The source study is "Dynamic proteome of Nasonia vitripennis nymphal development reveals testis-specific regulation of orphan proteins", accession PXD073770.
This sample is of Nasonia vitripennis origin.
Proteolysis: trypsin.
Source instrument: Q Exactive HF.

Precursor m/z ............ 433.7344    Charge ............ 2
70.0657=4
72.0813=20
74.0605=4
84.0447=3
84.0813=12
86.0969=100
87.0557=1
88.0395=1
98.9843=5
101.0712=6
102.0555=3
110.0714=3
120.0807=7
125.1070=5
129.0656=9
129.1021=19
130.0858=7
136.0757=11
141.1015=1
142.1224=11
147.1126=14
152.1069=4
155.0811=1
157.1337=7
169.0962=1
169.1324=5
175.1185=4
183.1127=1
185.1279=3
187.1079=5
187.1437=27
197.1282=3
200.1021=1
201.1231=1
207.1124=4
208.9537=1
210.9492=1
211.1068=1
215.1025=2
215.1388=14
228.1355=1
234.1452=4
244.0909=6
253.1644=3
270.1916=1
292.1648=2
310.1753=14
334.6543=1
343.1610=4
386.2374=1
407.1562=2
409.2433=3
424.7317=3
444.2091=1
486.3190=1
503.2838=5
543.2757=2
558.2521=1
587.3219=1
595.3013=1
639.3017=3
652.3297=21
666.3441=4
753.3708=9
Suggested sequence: LTGGEVYK
Confidence: confident, 99%
Modifications: none
Formula: C39H63N9O13
Calculated mass: 865.4545 Da
Mass error: -0.3 ppm
Intensity explained: 69%
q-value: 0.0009
Precursor neutral mass: 865.454 Da
Stretches of unproven order: G4-E5
What each peak is:
86.0969 → imm(L/I)
187.1437 → a2
652.3297 → y6
72.0813 → imm(V)
129.1021 → y1-H2O
310.1753 → y2
215.1388 → b2
147.1126 → y1
84.0813 → imm(K-NH3)
136.0757 → imm(Y)
753.3708 → y7
130.0858 → y1-NH3
244.0909 → internal GGE
343.1610 → internal GGEV
74.0605 → imm(T)
409.2433 → y3
84.0447 → imm(E-H2O)
424.7317 → parent-H2O++
102.0555 → imm(E)
197.1282 → b2-H2O
292.1648 → y2-H2O
595.3013 → y5